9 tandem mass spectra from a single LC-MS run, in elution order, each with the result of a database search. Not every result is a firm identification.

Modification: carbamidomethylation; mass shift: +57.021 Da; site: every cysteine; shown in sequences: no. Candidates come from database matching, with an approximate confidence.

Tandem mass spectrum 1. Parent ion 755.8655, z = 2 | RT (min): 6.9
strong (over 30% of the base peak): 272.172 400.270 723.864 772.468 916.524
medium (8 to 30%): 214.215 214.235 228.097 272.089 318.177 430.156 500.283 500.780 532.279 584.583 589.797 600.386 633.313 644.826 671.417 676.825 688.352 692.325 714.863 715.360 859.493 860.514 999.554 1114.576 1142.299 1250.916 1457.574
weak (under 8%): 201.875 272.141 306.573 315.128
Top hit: ASSSDM[Oxidation]GSTAK[Lactyl]KPR [65%]; else ASSSDM[Oxidation]GSTAKK[Lactyl]PR [20%]
The peaks do not settle the modification site.
Taxon: Homo sapiens
Observed mass: 1509.716 Da
Fragment annotation, assuming the first:
- 272.172: y2 +PR
- 400.270: y3 +K
- 600.386: y4 +K[Lactyl]
- 671.417: y5 +A
- 772.468: y6 +T
- 859.493: y7 +S
- 916.524: y8 +G
- 532.279: y9++ +M[Oxidation]
- 589.797: y10++ +D
- 633.313: y11++ +S
- 676.825: y12++ +S
- 999.554: y9-CH4SO
- 500.283: y9-CH4SO++
- 644.826: y12-CH4SO++
- 228.097: b3-H2O
- 315.128: b4-H2O
- 430.156: b5-H2O
- 723.864: parent-CH4SO++
- 500.780: y9-CH4SO++ isotope

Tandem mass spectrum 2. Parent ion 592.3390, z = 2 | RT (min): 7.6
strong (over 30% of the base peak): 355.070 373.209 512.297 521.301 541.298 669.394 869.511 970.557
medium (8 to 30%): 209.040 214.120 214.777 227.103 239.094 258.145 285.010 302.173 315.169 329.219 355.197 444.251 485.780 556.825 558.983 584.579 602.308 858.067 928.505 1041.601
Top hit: AAATK[Lactyl]KPAPEK [90%]
Modified residues: lactylation on K5
Formula: C52H90N14O17
Explained intensity: 74%
Taxon: Homo sapiens
Observed mass: 1182.663 Da
Fragment annotation:
- 373.209: y3 +PEK
- 444.251: y4 +A
- 541.298: y5 +P
- 669.394: y6 +K
- 869.511: y7 +K[Lactyl]
- 970.557: y8 +T
- 485.780: y8++
- 1041.601: y9 +A
- 521.301: y9++
- 556.825: y10++ +A
- 214.120: b3 +AAA
- 315.169: b4 +T
- 258.145: b5++ +K[Lactyl]
- 355.197: y3-H2O
- 512.297: y9-H2O++
- 227.103: int(PE)
- 302.173: int(TK[Lactyl])
- 329.219: int(K[Lactyl]K)

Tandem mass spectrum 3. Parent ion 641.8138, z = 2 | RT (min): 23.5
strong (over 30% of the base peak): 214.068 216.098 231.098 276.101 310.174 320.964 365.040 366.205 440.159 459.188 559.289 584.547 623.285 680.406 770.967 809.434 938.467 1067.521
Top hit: NTEEEGLK[Lactyl]YK [85%]
Modified residues: lactylation on K8
Formula: C55H87N13O22
Explained intensity: 39%
Taxon: Homo sapiens
Observed mass: 1281.613 Da
Fragment annotation:
- 310.174: y2 +YK
- 680.406: y5 +GLK[Lactyl]
- 809.434: y6 +E
- 938.467: y7 +E
- 1067.521: y8 +E
- 216.098: b2 +NT

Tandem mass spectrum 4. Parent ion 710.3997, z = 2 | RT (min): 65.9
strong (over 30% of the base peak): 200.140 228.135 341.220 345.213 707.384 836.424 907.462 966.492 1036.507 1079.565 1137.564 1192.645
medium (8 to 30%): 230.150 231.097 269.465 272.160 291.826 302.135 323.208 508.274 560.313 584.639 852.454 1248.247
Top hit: NLLLNGK[Lactyl]SYPTK [90%]
Modified residues: lactylation on K7
Formula: C64H106N16O20
Explained intensity: 57%
Taxon: Homo sapiens
Observed mass: 1418.785 Da
Fragment annotation:
- 345.213: y3 +PTK
- 508.274: y4 +Y
- 852.454: y7 +GK[Lactyl]S
- 966.492: y8 +N
- 1079.565: y9 +L
- 1192.645: y10 +L
- 228.135: b2 +NL
- 341.220: b3 +L
- 230.150: y2-H2O
- 323.208: b3-H2O
- 200.140: a2

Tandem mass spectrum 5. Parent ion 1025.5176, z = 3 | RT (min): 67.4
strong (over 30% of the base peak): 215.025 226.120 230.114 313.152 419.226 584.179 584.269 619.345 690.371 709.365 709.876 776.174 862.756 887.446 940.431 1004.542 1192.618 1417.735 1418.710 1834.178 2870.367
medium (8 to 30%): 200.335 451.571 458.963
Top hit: TQPSSGVDSAVGTLPATSPQSTSVQAK[Lactyl]GTNK with an M+1 precursor [40%]
Observed mass: 3073.531 Da (M+1 peak)
Fragment annotation:
- 419.226: y4
- 619.345: y5 +K[Lactyl]
- 690.371: y6 +A
- 1004.542: y9 +SVQ
- 1192.618: y11 +ST
- 1417.735: y13 +PQ
- 709.365: y13++
- 887.446: y17++
- 230.114: b2 +TQ
- 226.120: int(QP)
- 313.152: int(QPS)

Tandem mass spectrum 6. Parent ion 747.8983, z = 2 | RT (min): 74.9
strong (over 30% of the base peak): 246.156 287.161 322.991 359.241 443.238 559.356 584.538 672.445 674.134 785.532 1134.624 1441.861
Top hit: ATSTSDM[Oxidation]LLK[Lactyl]LAR [90%]
Modified residues: oxidation on M7 and lactylation on K10
Formula: C62H111N17O23S
Explained intensity: 65%
Taxon: Homo sapiens
Observed mass: 1493.782 Da
Fragment annotation:
- 246.156: y2 +AR
- 359.241: y3 +L
- 559.356: y4 +K[Lactyl]
- 672.445: y5 +L
- 785.532: y6 +L
- 1134.624: y9 +SDM[Oxidation]

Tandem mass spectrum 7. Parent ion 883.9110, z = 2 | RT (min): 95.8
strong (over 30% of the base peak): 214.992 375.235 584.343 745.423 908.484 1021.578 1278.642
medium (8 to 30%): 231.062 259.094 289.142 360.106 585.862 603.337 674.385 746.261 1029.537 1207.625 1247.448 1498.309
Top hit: DDEEADAIYAALDK[Lactyl]R [90%]
Modified residues: lactylation on K14
Formula: C74H115N19O31
Explained intensity: 68%
Taxon: Homo sapiens
Observed mass: 1765.807 Da
Fragment annotation:
- 375.235: y2 +K[Lactyl]R
- 603.337: y4 +LD
- 674.385: y5 +A
- 745.423: y6 +A
- 908.484: y7 +Y
- 1021.578: y8 +I
- 1207.625: y10 +DA
- 231.062: b2 +DD
- 360.106: b3 +E
- 746.261: b7
- 259.094: int(EE)

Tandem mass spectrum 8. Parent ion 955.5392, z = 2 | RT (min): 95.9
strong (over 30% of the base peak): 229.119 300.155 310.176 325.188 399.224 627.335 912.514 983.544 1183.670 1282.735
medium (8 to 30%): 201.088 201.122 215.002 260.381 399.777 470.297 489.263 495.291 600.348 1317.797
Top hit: EVVAEVVK[Lactyl]APQVVAEAAK with an M+1 precursor [40%]
Observed mass: 1909.064 Da (M+1 peak)
Fragment annotation:
- 489.263: y5
- 912.514: y9
- 983.544: y10 +A
- 1183.670: y11 +K[Lactyl]
- 1282.735: y12 +V
- 229.119: b2 +EV
- 399.224: b4 +VA
- 627.335: b6 +EV
- 310.176: b3-H2O
- 201.122: a2
- 201.088: int(AE)
- 300.155: int(VAE)
- 325.188: int(PQV)
- 470.297: int(VVK[Lactyl]A)
- 495.291: int(PQVVA)

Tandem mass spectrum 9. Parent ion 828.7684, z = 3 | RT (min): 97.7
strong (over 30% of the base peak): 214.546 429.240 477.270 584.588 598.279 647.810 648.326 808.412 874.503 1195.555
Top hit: K[Lactyl]VEHEISEGNVATAAAAALASAATK with an M+2 precursor [40%]
Observed mass: 2483.283 Da (M+2 peak)
Fragment annotation:
- 477.270: y5
- 874.503: y10
- 429.240: b3 +K[Lactyl]VE
- 808.412: b6 +HEI
- 1195.555: b10
- 598.279: b10++
- 647.810: b11++ +V

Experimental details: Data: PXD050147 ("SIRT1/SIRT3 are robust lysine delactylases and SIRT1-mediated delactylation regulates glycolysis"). The biological material was derived from Homo sapiens. The proteins were cleaved with trypsin. The peptide ions were fragmented by HCD; the mass spectrometer was Q Exactive HF.